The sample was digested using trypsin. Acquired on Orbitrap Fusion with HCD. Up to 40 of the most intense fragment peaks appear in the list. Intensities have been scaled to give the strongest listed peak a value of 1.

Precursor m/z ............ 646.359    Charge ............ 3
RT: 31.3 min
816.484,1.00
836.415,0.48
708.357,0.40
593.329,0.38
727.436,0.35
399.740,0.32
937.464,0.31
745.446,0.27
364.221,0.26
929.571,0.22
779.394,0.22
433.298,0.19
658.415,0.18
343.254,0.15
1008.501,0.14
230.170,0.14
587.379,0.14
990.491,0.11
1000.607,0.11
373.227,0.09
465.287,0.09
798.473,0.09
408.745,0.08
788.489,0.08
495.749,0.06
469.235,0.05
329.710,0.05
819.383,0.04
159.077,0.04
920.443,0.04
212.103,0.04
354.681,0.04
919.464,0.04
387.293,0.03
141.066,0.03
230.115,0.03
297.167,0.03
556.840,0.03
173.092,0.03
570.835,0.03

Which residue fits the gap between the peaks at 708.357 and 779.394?
For a gap of 71.037, the match is alanine (A), with residue mass 71.037.

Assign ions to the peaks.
[(708.357, "y3 +D[Carbamidomethyl]C[Carbamidomethyl]K[TMT6plex]"), (354.681, "y3^2+"), (779.394, "y4 +A"), (836.415, "y5 +G"), (937.464, "y6 +T"), (469.235, "y6^2+"), (1008.501, "y7 +A"), (343.254, "b1 +[TMT6plex]-L"), (587.379, "b3 +PF"), (658.415, "b4 +A"), (745.446, "b5 +S"), (816.484, "b6 +A"), (929.571, "b7 +L"), (1000.607, "b8 +A"), (819.383, "y5-NH3"), (920.443, "y6-NH3"), (990.491, "y7-H2O"), (495.749, "y7-H2O^2+"), (727.436, "b5-H2O"), (798.473, "b6-H2O"), (788.489, "a6"), (141.066, "AS-H2O internal"), (159.077, "AS internal"), (173.092, "AT internal"), (212.103, "ASA-H2O internal"), (230.115, "ASA internal"), (230.170, "tag ion")]

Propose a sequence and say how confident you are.
1. [TMT6plex]-LPFASALATGAD[Carbamidomethyl]C[Carbamidomethyl]K[TMT6plex], probability 0.90

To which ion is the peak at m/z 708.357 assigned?
m/z 708.357 represents y3, namely the last 3 residues (DCK), charge 1+.

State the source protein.
Uncharacterized protein (CHLRE_09g392867v5, A0A2K3DCH9), residues 3782 to 3795; the same sequence is also encoded elsewhere (other genes: 1).

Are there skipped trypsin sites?
No, none.